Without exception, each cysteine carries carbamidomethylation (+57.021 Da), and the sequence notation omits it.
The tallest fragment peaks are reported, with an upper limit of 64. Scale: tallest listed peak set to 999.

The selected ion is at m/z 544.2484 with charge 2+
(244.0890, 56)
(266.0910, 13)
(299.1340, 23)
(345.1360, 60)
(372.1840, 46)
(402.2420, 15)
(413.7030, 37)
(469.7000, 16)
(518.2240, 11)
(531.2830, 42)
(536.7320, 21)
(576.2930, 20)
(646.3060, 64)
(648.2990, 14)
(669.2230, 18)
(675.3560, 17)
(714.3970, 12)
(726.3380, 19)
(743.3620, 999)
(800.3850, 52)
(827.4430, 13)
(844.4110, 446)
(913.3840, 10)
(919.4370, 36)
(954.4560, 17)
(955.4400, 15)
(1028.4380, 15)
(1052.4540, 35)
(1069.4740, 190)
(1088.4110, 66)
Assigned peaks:
244.0890,b2+
345.1360,b3+
372.1840,y6++
402.2420,y3+
413.7030,y7-H2O++
531.2830,y4+
646.3060,y5+
669.2230,b6-NH3+
726.3380,y6-NH3+
743.3620,y6+
844.4110,y7+
913.3840,b8+
954.4560,y8-H2O+
955.4400,y8-NH3+
Peptide matches:
* DQTPDEVQR (confidence 99%)
Chemical formula: C43H70N14O19 | Mass error: -10.9 ppm | Share of listed intensity explained: 77% | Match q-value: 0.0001 | Organism: Periconia digitata | Observed mass: 1086.482 Da

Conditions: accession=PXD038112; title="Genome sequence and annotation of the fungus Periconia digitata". Source organism: Periconia digitata. Conditions of this sample: strain: Y3 (CNCM I-4278); material: mycelium. Digested with trypsin. These spectra were measured on timsTOF Pro.